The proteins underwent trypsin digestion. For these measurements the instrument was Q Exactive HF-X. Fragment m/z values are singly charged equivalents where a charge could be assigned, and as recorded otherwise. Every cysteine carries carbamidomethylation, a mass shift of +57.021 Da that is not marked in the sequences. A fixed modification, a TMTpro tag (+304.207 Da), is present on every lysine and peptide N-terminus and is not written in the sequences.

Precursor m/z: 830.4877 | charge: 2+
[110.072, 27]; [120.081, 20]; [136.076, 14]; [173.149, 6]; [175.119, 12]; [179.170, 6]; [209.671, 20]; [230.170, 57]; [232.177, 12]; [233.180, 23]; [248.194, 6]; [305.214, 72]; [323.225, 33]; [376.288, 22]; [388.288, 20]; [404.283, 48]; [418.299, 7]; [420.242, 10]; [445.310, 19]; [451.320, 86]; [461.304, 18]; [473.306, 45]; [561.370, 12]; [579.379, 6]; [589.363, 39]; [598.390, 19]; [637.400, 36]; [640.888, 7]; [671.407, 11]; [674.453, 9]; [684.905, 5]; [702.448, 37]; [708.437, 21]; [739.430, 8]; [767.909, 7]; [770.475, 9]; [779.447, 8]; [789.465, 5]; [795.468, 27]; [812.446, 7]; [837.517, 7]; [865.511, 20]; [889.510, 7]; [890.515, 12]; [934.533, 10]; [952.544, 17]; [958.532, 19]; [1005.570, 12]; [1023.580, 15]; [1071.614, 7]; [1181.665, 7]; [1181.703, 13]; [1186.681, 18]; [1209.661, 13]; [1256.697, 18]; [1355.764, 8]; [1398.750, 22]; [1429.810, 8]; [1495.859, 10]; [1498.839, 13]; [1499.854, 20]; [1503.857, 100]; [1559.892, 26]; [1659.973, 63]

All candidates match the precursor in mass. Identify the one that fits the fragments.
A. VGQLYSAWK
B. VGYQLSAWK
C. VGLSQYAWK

Option A. Matches among the b and y ions: 15 for A, 11 for B and 10 for C.

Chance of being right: 99%
Assignments: 451.320 -> y_1, 637.400 -> y_2, 708.437 -> y_3, 795.468 -> y_4, 958.532 -> y_5, 1071.614 -> y_6, 1256.697 -> y_8, 404.283 -> b_1, 461.304 -> b_2, 589.363 -> b_3, 702.448 -> b_4, 865.511 -> b_5, 952.544 -> b_6, 1023.580 -> b_7, 1209.661 -> b_8, 1181.665 -> y_7-H2O, 934.533 -> b_6-H2O, 1005.570 -> b_7-H2O, 376.288 -> a_1, 561.370 -> a_3, 674.453 -> a_4, 837.517 -> a_5, 1659.973 -> parent, 136.076 -> imm(Y), 305.214 -> cleaved tag